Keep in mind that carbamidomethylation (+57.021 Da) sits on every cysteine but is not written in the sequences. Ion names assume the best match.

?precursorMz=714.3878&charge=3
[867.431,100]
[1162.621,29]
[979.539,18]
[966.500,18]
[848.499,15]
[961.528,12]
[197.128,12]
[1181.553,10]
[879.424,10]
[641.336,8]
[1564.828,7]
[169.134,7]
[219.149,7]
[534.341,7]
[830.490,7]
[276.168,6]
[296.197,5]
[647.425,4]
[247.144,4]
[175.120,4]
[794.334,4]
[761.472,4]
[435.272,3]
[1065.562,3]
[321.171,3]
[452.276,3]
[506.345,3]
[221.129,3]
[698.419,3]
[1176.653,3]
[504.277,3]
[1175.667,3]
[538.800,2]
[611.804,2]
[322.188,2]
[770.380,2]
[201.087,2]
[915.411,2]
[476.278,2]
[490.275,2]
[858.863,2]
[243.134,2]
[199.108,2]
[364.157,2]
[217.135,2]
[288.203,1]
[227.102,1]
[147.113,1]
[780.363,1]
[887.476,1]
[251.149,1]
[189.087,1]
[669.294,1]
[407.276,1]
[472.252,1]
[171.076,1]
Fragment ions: 175.120 -> y1 +R | 276.168 -> y2 +T | 504.277 -> y4 +VE | 641.336 -> y5 +H | 321.171 -> y5^2 | 770.380 -> y6 +E | 867.431 -> y7 +P | 966.500 -> y8 +V | 1065.562 -> y9 +V | 1162.621 -> y10 +P | 435.272 -> b4 | 534.341 -> b5 +V | 647.425 -> b6 +L | 761.472 -> b7 +N | 848.499 -> b8 +S | 979.539 -> b9 +M | 490.275 -> b9^2 | 538.800 -> b10^2 +P | 1175.667 -> b11 +V | 830.490 -> b8-18 | 961.528 -> b9-18 | 407.276 -> a4 | 506.345 -> a5 | 169.134 -> internal-PV-28 | 197.128 -> internal-PV | 199.108 -> internal-PE-28 | 227.102 -> internal-PE | 251.149 -> internal-LH | 296.197 -> internal-PVV | 322.188 -> internal-ALH
Suggested sequence: LALHVLNSMPVVPEHVETR
How sure: near certain
Theoretical neutral mass: 2140.1463 Da | Precursor error: -2.2 ppm | Explained intensity: 78% | From protein: C2 domain-containing protein (NEMVEDRAFT_v1g170650, A7SHC3) | Protein positions: 122-140 | Protein's organism: Nematostella vectensis | Order not shown by the fragments: L1-H4, V16-E17

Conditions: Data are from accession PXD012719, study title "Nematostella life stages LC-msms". Biological source: Nematostella vectensis. Digested with trypsin. Mass spectrometer used: Q Exactive. These are deconvoluted peaks, so an ion of higher charge, the precursor included, can appear at its 1+ m/z.